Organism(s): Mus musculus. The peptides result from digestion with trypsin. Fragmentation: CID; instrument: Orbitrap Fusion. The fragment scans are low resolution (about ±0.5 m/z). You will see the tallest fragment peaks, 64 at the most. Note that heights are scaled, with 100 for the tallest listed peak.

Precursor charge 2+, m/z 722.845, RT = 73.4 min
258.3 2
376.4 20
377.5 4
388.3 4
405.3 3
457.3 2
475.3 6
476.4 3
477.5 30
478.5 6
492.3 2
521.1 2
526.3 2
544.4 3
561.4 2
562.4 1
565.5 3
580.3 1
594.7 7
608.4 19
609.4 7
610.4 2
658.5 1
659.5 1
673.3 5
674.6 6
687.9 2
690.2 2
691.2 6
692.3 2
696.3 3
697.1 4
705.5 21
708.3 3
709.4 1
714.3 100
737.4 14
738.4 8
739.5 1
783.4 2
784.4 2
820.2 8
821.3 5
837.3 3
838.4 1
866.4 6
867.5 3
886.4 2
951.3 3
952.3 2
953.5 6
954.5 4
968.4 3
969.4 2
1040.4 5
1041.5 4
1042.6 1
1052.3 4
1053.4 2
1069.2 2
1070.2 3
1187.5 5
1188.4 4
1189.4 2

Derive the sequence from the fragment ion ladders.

At charge 2+, a precursor m/z of 722.845 gives a neutral mass of 1443.675 Da.

From the C-terminus, the y series, with water plus one proton (19.018) as its origin:
y1 376.4: +357.4 = K(+229.16)
y3 608.4: +232.0 = perhaps M + T (order unknown)
y4 737.4: +129.0 = E
y5 866.4: +129.0 = E
y6 953.5: +87.1 = S
y7 1040.4: +86.9 = S
y8 1187.5: +147.1 = F
MH+ - last y ion: 257.2 = perhaps A + W, or C(+57.02) + P, or E + Q, or R + T (order unknown)

Reading from the N-terminal end, the b series starts at a proton (1.007):
b? 405.3: +404.3 = an unread stretch
b? 708.3: +303.0 = perhaps F + R, or M(+15.99) + R (order unknown)
b? 837.3: +129.0 = E
b? 968.4: +131.1 = M
b? 1069.2: +100.8 = T
From the last b ion to the whole peptide (MH+, less water): 357.5 = K(+229.16)

What the steps support is [gap 257.2]FSSEEMTK[+229.1629]; they leave the rest open.

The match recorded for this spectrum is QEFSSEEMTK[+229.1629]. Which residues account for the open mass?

257.2 = QE (calculated 257.101)
Calculated mass 1443.675 Da; observed 1443.675 Da.

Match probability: 99%
Ions assigned: 376.4 [y1], 377.5 [y1 M+1], 388.3 [b3-NH3], 405.3 [b3], 475.3 [b4-NH3], 476.4 [b4-NH3 M+1], 477.5 [y2 or y6^2], 608.4 [y3], 609.4 [y3 M+1], 691.2 [b6-NH3], 692.3 [b6-NH3 M+1], 708.3 [b6], 709.4 [b6 M+1], 737.4 [y4], 738.4 [y4 M+1], 820.2 [b7-NH3], 821.3 [b7-NH3 M+1], 837.3 [b7], 838.4 [b7 M+1], 866.4 [y5], 867.5 [y5 M+1], 951.3 [b8-NH3], 952.3 [b8-NH3 M+1], 953.5 [y6], 954.5 [y6 M+1], 968.4 [b8], 969.4 [b8 M+1], 1040.4 [y7], 1052.3 [b9-NH3], 1053.4 [b9-NH3 M+1], 1069.2 [b9], 1187.5 [y8], 1188.4 [y8 M+1]